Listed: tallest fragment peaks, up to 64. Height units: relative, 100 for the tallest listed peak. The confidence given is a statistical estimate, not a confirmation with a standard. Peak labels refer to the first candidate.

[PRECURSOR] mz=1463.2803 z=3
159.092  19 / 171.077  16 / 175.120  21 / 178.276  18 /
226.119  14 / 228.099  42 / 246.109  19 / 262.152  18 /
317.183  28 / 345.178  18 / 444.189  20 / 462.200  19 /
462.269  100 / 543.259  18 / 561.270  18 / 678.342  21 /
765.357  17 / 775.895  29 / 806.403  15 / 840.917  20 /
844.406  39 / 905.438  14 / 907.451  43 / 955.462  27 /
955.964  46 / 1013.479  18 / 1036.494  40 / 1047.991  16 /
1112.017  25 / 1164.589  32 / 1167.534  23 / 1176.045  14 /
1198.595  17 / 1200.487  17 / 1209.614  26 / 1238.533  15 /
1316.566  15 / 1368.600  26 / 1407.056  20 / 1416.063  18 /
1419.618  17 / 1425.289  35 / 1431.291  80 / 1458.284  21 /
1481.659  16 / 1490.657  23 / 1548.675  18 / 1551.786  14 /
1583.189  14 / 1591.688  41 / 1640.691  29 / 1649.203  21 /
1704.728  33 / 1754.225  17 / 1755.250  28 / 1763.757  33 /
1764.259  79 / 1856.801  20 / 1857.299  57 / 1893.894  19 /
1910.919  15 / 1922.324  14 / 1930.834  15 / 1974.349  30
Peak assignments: no assignments
Best candidate: none found

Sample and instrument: Organisms in this study: Saccharomyces cerevisiae and Homo sapiens. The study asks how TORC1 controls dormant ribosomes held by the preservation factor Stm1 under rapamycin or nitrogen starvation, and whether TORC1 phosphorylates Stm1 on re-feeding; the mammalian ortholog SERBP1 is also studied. The instrument was Orbitrap Fusion Lumos.